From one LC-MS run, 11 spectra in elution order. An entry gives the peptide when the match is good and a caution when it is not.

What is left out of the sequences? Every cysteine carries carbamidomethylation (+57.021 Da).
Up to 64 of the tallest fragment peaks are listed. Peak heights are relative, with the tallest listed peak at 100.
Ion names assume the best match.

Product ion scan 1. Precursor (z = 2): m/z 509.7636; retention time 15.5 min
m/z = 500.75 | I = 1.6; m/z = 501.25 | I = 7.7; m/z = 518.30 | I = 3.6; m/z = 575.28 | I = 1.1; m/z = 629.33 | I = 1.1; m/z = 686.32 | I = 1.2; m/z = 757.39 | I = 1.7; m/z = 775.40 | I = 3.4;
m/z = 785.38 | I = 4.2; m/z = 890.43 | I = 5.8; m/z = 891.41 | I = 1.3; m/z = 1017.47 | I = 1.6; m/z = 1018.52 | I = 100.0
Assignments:
ion	m/z
y5	518.30
y7 +EQ	775.40
y8 +D	890.43
b6	686.32
b7 +V	785.38
y6-NH3	629.33
y7-H2O	757.39
precursor-NH3++	501.25
precursor	1018.52
Call: KDEQGQVSK
How sure: almost certain
Modified residues: none | Elemental formula: C41H71N13O17 | Theoretical neutral mass: 1017.5091 Da | Share of listed intensity explained: 96% | Cleavages seen: 5 of 8 | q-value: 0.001 | Precursor neutral mass: 1017.513 Da

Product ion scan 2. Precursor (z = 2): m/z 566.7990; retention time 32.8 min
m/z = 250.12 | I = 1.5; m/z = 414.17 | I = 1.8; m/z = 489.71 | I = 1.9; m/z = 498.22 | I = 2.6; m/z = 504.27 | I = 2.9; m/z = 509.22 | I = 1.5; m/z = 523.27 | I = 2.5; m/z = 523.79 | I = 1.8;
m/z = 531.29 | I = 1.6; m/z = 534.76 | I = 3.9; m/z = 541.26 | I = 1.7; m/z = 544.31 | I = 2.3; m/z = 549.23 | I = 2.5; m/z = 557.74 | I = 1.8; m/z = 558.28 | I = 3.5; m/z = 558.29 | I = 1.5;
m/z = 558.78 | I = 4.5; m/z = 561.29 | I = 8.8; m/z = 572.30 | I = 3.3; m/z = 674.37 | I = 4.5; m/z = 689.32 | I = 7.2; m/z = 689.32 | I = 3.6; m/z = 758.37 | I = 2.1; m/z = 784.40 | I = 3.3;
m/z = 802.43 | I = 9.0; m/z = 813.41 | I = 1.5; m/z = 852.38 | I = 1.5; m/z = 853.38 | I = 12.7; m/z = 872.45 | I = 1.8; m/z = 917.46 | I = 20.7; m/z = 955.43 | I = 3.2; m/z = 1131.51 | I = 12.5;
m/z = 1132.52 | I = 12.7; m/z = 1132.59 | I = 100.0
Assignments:
ion	m/z
y4	504.27
y5 +G	561.29
y6 +L	674.37
y7 +Q	802.43
y8 +D	917.46
y9++ +K	523.27
b5	572.30
b7 +GE	758.37
a5	544.31
precursor-NH3++	558.28
precursor	1132.59
precursor-NH3++ M+1	558.78
Call: SKDQLGELDK
How sure: almost certain
Modified residues: none | Elemental formula: C47H81N13O19 | Theoretical neutral mass: 1131.5772 Da | Share of listed intensity explained: 66% | Cleavages seen: 7 of 9 | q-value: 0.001 | Precursor neutral mass: 1131.583 Da

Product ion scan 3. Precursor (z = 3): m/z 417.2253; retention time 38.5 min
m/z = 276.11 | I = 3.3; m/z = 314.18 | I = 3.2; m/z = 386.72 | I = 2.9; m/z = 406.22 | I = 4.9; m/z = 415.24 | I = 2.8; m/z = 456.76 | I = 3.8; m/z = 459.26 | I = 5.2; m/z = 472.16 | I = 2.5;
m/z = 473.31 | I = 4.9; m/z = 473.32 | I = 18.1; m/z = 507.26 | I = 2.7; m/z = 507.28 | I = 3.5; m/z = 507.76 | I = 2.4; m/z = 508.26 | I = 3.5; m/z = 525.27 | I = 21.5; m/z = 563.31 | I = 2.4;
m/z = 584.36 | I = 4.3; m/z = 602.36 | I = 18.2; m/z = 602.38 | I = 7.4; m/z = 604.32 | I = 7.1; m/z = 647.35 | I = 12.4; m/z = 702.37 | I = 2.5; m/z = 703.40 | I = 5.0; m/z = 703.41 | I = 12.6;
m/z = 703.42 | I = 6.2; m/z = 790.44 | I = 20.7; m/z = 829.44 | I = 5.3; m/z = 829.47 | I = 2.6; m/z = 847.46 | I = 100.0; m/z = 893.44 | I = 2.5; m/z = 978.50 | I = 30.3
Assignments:
ion	m/z
y4	473.32
y5 +E	602.36
y6 +T	703.41
y7 +S	790.44
y8 +G	847.46
y9 +M	978.50
y10++ +A	525.27
y5-H2O	584.36
y7-H2O++	386.72
Call: SIAMGSTEGLKR
How sure: almost certain
Modified residues: none | Elemental formula: C51H92N16O18S | Theoretical neutral mass: 1248.6496 Da | Share of listed intensity explained: 70% | Cleavages seen: 7 of 11 | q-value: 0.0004 | Precursor neutral mass: 1248.654 Da

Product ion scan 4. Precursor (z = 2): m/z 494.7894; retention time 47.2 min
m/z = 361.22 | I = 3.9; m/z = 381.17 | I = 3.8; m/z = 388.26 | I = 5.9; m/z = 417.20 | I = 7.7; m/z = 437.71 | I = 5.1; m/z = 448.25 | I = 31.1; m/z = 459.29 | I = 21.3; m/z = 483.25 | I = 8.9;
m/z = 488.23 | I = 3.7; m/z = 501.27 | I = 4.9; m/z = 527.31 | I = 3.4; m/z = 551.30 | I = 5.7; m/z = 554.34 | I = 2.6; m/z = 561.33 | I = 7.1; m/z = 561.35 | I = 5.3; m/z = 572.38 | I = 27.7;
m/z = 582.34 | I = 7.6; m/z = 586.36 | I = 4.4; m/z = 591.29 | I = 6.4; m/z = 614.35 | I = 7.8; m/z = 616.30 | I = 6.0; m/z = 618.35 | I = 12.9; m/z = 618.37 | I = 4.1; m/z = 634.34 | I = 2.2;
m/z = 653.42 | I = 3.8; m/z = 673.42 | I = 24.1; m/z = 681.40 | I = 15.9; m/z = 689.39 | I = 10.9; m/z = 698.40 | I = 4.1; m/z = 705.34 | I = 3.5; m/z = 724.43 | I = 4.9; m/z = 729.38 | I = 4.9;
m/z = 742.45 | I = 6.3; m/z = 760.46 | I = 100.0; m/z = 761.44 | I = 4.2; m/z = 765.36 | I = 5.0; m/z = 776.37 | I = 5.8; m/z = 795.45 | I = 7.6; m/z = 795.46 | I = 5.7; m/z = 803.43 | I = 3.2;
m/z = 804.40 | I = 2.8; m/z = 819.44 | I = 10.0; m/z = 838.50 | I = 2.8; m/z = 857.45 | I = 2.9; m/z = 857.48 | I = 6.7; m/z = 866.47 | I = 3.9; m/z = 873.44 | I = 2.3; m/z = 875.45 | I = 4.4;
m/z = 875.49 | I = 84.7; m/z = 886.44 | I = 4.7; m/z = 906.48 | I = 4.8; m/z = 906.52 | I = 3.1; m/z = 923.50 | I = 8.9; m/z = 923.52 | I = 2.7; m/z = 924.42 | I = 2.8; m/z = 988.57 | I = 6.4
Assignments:
ion	m/z
y3 +QIK	388.26
y4 +A	459.29
y5 +L	572.38
y6 +T	673.42
y7 +S	760.46
y8 +D	875.49
b4	417.20
b7 +LAQ	729.38
y7-H2O	742.45
y8-H2O	857.48
precursor	988.57
Call: IDSTLAQIK
How sure: almost certain
Modified residues: none | Elemental formula: C43H77N11O15 | Theoretical neutral mass: 987.5601 Da | Share of listed intensity explained: 53% | Cleavages seen: 7 of 8 | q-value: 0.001 | Precursor neutral mass: 987.564 Da

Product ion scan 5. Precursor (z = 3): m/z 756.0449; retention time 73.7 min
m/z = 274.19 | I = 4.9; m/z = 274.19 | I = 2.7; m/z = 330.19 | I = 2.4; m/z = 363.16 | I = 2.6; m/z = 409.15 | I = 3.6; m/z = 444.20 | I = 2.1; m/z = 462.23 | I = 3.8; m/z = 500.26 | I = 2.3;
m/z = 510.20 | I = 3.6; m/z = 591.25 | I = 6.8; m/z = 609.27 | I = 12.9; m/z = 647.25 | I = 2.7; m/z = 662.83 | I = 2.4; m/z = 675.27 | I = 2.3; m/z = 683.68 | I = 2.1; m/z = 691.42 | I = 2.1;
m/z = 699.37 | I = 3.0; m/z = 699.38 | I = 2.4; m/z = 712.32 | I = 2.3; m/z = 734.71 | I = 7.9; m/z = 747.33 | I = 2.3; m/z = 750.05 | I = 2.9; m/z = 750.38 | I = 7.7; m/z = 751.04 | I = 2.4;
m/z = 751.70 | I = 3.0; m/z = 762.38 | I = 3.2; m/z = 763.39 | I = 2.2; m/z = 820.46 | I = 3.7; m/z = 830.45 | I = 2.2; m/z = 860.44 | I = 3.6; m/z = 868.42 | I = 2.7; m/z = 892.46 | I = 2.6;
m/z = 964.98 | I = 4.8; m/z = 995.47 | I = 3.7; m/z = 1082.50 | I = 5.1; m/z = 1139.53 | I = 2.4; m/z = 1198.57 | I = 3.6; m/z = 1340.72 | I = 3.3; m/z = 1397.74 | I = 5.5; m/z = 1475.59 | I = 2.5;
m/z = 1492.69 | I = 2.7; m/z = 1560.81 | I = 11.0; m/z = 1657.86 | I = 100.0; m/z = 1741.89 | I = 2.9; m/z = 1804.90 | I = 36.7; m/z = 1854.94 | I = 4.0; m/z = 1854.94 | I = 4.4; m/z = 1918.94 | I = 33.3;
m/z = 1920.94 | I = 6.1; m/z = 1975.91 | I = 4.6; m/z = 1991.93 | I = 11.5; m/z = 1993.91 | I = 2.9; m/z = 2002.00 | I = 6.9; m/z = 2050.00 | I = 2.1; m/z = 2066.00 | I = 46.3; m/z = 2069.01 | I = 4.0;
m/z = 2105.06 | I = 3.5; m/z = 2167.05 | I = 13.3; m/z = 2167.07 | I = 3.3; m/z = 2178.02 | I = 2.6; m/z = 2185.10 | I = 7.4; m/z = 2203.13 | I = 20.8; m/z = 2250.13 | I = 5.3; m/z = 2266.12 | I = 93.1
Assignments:
ion	m/z
y2 +VR	274.19
y11	1340.72
y12 +G	1397.74
y12++	699.37
y13 +Y	1560.81
y14 +P	1657.86
y15 +M[+15.9949]	1804.90
y16 +N	1918.94
y17 +F	2066.00
y18 +T	2167.05
b4	462.23
b5 +M[+15.9949]	609.27
y16-CH4SO	1854.94
y17-CH4SO	2002.00
b5-H2O	591.25
b17-NH3	1975.91
precursor-CH4SO+++	734.71
precursor-H2O+++	750.05
precursor-NH3+++	750.38
precursor	2266.12
internal-TFN	363.16
Call: VTFNM[+15.9949]PYGPEVIREDLDVR
How sure: almost certain
Modified residues: oxidation on M5 | Elemental formula: C100H156N26O32S | Theoretical neutral mass: 2265.1100 Da | Share of listed intensity explained: 72% | Cleavages seen: 9 of 18 | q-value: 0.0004 | Precursor neutral mass: 2265.113 Da

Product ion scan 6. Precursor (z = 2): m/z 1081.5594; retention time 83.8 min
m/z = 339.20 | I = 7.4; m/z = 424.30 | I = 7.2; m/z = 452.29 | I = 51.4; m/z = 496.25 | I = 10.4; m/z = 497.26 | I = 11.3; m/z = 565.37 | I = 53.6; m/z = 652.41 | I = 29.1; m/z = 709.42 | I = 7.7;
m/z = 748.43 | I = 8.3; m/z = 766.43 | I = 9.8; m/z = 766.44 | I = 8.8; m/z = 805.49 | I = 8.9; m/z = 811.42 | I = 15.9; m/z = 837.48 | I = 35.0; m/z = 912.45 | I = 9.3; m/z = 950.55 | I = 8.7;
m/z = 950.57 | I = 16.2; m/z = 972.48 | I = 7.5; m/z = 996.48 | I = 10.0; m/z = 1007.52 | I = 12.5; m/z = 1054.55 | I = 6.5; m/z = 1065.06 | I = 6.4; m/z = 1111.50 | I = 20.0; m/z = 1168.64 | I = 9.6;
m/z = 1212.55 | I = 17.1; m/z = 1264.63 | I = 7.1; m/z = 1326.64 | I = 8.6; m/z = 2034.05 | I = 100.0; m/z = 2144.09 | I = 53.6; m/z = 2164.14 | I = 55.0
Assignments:
ion	m/z
y4	496.25
y9	996.48
y10 +D	1111.50
y11 +T	1212.55
y17++	912.45
y19 +PL	2034.05
b4	339.20
b5 +L	452.29
b6 +L	565.37
b7 +S	652.41
b8 +N	766.44
b9 +A	837.48
b10 +L	950.57
b8-H2O	748.43
b13-NH3	1264.63
Call: GAPLLLSNALTDDASNLSYAR
How sure: almost certain
Modified residues: none | Elemental formula: C93H152N26O33 | Theoretical neutral mass: 2161.1015 Da | Share of listed intensity explained: 63% | Cleavages seen: 11 of 20 | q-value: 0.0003 | Precursor neutral mass: 2161.104 Da

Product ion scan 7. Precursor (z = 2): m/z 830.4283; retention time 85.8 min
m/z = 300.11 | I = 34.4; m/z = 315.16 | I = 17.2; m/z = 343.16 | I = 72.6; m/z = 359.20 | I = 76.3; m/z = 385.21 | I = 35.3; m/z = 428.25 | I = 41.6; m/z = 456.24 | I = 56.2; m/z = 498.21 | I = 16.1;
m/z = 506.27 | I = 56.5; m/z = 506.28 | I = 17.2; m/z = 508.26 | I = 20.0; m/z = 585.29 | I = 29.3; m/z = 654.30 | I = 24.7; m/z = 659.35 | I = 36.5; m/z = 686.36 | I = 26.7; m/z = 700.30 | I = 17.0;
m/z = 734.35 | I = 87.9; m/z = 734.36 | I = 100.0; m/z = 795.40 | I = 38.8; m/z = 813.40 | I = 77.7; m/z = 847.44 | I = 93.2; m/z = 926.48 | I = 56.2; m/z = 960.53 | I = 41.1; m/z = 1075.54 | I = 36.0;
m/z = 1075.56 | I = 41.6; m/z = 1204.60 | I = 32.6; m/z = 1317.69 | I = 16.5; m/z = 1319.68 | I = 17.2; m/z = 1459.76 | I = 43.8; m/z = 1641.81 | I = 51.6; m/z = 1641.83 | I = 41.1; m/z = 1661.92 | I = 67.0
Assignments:
ion	m/z
y3 +PSR	359.20
y4 +F	506.27
y6 +NN	734.36
y7 +L	847.44
y8 +L	960.53
y9 +D	1075.56
y10 +E	1204.60
y11 +L	1317.69
y11++	659.35
y13 +AA	1459.76
b4	343.16
b5 +L	456.24
b6 +E	585.29
b7 +D	700.30
b8 +L	813.40
b9 +L	926.48
y12-NH3++	686.36
b8-H2O	795.40
a5	428.25
internal-EAAL	385.21
Call: AEAALEDLLNNFPSR
How sure: almost certain
Modified residues: none | Elemental formula: C72H114N20O25 | Theoretical neutral mass: 1658.8264 Da | Share of listed intensity explained: 70% | Cleavages seen: 9 of 14 | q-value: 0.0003 | Precursor neutral mass: 1658.842 Da

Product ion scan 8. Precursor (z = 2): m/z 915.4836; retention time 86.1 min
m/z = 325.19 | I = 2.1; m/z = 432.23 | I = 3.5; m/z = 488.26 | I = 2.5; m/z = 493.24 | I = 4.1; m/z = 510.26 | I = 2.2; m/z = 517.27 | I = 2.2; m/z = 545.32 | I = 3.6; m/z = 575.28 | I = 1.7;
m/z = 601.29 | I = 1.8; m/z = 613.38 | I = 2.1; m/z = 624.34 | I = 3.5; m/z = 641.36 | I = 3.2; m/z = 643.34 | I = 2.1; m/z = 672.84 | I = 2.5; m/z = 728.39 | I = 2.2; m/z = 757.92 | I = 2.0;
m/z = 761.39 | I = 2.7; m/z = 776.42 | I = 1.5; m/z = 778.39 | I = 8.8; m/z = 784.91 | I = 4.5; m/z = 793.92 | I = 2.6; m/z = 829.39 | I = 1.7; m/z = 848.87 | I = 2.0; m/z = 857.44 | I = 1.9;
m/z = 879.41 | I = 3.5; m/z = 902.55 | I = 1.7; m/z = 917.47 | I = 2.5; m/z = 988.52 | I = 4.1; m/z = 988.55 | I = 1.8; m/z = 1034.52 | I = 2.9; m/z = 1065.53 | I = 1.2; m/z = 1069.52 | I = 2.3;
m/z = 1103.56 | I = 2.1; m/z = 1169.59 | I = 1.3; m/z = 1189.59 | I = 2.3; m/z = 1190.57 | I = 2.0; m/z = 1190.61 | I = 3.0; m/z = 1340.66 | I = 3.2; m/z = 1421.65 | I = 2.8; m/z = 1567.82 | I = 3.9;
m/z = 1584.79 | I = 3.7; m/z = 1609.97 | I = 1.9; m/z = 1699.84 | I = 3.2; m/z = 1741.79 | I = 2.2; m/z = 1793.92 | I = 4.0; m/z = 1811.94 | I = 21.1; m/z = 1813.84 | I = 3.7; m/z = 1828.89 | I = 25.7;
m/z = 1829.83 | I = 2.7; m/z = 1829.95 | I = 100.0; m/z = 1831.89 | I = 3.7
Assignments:
ion	m/z
y3 +WAR	432.23
y4 +L	545.32
y6 +SE	761.39
y9 +GGL	988.52
y11 +SN	1189.59
b7	641.36
b8 +S	728.39
b16	1584.79
b6-H2O	510.26
b7-NH3	624.34
precursor	1829.95
Call: QGALSALSNGGLSELWAR
How sure: highly likely
Modified residues: none | Elemental formula: C79H128N24O26 | Theoretical neutral mass: 1828.9432 Da | Share of listed intensity explained: 47% | Cleavages seen: 7 of 17 | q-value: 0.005 | Precursor neutral mass: 1828.953 Da

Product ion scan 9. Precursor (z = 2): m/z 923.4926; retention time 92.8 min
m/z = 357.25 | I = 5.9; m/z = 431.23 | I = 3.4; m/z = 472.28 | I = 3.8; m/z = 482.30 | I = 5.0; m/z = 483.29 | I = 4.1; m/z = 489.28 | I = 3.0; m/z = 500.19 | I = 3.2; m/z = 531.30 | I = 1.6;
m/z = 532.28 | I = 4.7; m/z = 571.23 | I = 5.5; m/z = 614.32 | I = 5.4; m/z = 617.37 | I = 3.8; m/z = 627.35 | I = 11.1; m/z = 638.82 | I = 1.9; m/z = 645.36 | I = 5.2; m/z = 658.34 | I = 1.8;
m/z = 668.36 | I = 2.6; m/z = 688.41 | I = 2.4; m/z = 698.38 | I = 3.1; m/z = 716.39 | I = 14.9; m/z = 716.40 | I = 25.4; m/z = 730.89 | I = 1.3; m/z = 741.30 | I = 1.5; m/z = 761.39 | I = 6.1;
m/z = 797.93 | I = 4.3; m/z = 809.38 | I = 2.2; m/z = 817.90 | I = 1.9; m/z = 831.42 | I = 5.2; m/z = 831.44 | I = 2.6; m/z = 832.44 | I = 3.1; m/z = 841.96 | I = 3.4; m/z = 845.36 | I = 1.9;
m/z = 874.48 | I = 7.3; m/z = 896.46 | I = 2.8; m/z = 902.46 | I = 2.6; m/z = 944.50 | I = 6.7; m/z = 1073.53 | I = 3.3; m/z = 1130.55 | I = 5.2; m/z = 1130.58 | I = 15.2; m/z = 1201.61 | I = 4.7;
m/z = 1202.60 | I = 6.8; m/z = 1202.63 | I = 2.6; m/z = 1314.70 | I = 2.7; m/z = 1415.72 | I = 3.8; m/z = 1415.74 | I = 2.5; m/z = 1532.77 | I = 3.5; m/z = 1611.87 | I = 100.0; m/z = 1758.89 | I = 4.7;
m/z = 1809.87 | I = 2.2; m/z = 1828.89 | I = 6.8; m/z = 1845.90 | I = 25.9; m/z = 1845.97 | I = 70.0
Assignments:
ion	m/z
y3 +PLK	357.25
y4 +D	472.28
y7 +DPF	831.42
y8 +L	944.50
y9 +E	1073.53
y11 +AG	1201.61
y12 +I	1314.70
y13 +T	1415.74
y15 +PV	1611.87
y16++ +A	841.96
b4	431.23
b5 +T	532.28
b6 +I	645.36
b7 +A	716.39
b9 +GE	902.46
b11 +LD	1130.58
y15-NH3++	797.93
b6-H2O	627.35
b7-H2O	698.38
a6	617.37
precursor	1845.97
Call: YAPVTIAGELDPFDPLK
How sure: almost certain
Modified residues: none | Elemental formula: C87H132N18O26 | Theoretical neutral mass: 1844.9560 Da | Share of listed intensity explained: 64% | Cleavages seen: 12 of 16 | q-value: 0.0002 | Precursor neutral mass: 1844.971 Da

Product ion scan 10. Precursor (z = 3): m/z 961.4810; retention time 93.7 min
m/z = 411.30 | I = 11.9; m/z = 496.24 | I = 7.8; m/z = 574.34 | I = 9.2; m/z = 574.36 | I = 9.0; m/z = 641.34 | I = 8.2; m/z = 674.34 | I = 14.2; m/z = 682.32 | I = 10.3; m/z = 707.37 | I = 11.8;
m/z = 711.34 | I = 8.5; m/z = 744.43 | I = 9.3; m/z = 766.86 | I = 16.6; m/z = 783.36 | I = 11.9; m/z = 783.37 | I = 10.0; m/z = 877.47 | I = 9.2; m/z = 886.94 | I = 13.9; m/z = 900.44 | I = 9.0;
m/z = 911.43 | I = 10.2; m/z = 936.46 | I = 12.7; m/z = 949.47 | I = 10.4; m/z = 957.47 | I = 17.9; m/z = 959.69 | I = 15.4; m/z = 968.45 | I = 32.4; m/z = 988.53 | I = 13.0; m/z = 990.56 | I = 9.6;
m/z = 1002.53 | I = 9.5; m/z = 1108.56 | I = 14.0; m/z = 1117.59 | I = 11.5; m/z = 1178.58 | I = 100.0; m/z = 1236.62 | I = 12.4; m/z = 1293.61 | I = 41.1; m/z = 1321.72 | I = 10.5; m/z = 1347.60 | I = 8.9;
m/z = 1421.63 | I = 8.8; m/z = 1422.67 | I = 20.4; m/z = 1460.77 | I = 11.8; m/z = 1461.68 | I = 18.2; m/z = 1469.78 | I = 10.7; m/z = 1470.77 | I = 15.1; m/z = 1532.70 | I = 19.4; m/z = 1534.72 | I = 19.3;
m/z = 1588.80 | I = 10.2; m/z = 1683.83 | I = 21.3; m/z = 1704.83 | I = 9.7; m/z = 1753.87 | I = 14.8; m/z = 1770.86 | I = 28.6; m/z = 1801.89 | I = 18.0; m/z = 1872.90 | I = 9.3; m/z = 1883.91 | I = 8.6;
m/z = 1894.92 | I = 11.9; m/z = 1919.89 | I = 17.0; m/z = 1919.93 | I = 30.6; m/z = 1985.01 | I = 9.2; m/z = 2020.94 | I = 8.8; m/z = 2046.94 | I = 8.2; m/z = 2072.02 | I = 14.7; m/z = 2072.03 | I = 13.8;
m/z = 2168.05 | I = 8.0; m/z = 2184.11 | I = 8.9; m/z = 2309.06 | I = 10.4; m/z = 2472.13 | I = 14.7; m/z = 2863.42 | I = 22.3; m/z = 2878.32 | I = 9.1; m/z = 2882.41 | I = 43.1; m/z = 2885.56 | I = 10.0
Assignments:
ion	m/z
y4	496.24
y5 +W	682.32
y6 +T	783.37
y7 +Q	911.43
y8 +G	968.45
y10 +PL	1178.58
y11 +D	1293.61
y12 +E	1422.67
y20	2309.06
y21 +Y	2472.13
b4	411.30
b5 +Y	574.36
b9	990.56
b13	1460.77
b15 +ED	1704.83
b16 +P	1801.89
precursor	2882.41
Call: LALIYSSLEQNDIEDPLGQTWDAYK
How sure: almost certain
Modified residues: none | Elemental formula: C130H196N30O44 | Theoretical neutral mass: 2881.4022 Da | Share of listed intensity explained: 38% | Cleavages seen: 12 of 24 | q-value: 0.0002 | Precursor neutral mass: 2881.421 Da

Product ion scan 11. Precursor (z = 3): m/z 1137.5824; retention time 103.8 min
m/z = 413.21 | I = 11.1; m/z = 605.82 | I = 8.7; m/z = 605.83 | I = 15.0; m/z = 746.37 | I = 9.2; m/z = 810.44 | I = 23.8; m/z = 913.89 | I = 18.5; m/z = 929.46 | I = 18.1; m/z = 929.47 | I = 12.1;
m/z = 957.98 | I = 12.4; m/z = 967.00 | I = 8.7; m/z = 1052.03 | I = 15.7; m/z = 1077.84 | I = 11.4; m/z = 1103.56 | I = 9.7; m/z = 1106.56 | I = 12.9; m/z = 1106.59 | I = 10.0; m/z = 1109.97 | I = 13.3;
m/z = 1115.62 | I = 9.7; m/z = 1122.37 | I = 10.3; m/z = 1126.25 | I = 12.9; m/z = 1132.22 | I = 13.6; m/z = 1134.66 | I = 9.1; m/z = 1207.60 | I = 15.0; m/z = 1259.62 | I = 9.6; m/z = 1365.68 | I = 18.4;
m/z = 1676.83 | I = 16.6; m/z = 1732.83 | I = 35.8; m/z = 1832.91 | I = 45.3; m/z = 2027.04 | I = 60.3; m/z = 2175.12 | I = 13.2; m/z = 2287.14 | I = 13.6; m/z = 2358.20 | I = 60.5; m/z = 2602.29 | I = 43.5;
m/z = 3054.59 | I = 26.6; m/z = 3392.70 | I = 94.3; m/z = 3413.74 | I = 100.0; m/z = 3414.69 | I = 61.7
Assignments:
ion	m/z
y9	1106.56
y10 +T	1207.60
y12 +GT	1365.68
y18	2027.04
b10	929.46
b18	1732.83
b24-H2O	2287.14
b25-H2O	2358.20
Call: LPGDLSTTGSPAISSQYGVTLGTTAWELDLFGR
How sure: about even
Precursor neutral mass: 3409.725 Da

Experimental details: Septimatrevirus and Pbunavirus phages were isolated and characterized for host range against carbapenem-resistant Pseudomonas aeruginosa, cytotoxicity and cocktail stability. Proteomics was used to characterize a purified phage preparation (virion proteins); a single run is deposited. Proteins extracted in SDT buffer at 95°C, FASP digestion with trypsin, peptides extracted with formic acid/acetonitrile into PEG-preloaded vials; nanoLC (RSLC, 2-column, 108 min) DDA on timsTOF HT. The peptides result from digestion with trypsin. Mass spectrometer used: timsTOF HT.